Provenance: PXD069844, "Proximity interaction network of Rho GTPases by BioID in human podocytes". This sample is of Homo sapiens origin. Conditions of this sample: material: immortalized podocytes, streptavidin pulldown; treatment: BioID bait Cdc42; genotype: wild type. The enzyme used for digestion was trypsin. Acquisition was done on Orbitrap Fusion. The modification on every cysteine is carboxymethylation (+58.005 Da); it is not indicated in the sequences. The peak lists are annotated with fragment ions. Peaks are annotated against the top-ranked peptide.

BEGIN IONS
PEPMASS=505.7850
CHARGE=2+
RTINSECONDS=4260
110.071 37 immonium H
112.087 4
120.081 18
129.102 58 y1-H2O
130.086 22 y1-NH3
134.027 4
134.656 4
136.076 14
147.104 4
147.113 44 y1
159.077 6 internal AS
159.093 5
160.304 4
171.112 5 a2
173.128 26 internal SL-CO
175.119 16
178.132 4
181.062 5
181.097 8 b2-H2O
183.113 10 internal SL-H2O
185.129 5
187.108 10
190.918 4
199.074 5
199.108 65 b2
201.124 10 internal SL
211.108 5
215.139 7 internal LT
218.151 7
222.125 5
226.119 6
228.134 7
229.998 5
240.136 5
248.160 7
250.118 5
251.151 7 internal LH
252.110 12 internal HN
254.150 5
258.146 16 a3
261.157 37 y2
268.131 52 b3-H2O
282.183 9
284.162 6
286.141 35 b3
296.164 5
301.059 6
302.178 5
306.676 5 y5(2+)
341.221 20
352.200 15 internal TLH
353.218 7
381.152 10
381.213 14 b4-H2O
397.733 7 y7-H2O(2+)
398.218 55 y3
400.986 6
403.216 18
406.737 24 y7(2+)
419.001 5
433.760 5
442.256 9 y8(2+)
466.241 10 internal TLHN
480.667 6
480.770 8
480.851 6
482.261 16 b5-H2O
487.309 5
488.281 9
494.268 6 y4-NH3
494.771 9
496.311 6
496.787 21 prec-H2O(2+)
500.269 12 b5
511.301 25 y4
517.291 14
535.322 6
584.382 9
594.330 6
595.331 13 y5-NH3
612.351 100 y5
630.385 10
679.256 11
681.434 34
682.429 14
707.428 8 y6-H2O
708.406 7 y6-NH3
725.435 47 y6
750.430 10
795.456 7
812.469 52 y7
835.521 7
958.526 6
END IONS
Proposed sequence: [Formyl]-VASLTLHNK (0.90)
Formula: C44H75N13O14 | Calculated mass: 1009.5556 Da | Matched intensity: 67% | Cleavages seen: 8 of 8 | From protein: Ankycorbin (RAI14, Q9P0K7)